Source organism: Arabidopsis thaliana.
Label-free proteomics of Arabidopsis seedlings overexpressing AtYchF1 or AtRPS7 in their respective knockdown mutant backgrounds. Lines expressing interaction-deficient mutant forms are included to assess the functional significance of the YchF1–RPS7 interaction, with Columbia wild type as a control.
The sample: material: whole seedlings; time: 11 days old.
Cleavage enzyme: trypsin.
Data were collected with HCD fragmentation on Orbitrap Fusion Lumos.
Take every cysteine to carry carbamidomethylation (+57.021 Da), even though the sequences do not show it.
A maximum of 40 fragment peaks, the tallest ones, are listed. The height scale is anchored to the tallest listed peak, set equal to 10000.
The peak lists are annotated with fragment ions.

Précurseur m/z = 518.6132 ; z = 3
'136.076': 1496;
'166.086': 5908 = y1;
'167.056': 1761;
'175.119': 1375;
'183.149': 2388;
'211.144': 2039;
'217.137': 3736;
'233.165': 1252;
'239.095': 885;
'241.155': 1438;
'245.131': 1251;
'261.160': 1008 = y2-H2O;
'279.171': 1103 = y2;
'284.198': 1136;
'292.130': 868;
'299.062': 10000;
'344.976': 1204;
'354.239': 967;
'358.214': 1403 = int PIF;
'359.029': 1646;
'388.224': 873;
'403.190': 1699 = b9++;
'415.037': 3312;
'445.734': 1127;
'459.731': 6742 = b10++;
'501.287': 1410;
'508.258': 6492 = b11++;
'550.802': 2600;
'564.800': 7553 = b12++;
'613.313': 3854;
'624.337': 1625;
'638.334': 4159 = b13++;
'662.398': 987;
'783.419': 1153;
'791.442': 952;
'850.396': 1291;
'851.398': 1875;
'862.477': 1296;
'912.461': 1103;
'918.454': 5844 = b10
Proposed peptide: GDGGGRPHALPIFLF (90%)
Modified residues: none
Formula: C73H108N20O18
Calculated monoisotopic mass: 1552.8150 Da
Precursor error: +1.8 ppm
Matched intensity: 42%
Cleavages seen: 6 of 14
Peptide ends: one end was not made by the enzyme
Order not fixed by the main ion series: G1-A9